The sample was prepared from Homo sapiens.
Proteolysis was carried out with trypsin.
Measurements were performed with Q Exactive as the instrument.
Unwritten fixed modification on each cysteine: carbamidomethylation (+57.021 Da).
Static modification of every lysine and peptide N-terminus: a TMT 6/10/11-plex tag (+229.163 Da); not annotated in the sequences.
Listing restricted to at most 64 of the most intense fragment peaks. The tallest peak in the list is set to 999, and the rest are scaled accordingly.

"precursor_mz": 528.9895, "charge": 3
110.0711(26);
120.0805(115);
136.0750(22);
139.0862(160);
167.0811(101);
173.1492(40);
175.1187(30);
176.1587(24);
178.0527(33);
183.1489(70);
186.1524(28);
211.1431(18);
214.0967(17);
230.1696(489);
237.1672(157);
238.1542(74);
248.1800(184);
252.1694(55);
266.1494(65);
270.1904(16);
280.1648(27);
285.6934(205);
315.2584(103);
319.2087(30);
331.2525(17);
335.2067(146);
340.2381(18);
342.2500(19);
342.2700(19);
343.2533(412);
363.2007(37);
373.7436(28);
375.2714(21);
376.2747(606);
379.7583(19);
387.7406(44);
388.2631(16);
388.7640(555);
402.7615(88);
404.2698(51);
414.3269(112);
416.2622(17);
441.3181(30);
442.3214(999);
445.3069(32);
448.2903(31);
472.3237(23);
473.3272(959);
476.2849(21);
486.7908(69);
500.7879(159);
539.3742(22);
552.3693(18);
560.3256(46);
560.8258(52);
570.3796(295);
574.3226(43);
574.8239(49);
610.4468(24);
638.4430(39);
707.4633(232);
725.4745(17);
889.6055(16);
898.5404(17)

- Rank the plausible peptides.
  1. LVPVS(+79.97)PLPPK [99%]

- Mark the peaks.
  m/z 442.3214: b2
m/z 473.3272: y2
m/z 376.2747: y1
m/z 230.1696: whole tag
m/z 343.2533: b1
m/z 570.3796: y3
m/z 707.4633: b5-H3PO4
m/z 285.6934: y3++
m/z 237.1672: y2++
m/z 414.3269: a2
m/z 315.2584: a1
m/z 183.1489: internal PL-CO
m/z 638.4430: b4
m/z 610.4468: a4
m/z 539.3742: b3
m/z 211.1431: internal PL
m/z 552.3693: y3-H2O

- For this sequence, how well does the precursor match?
  The theoretical m/z is 528.9892, which gives an error of +0.6 ppm.

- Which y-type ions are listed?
  y1, y2 and y3.

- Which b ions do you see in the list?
  b1, b2, b3 and b4.

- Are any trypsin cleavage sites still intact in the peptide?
  No missed cleavages.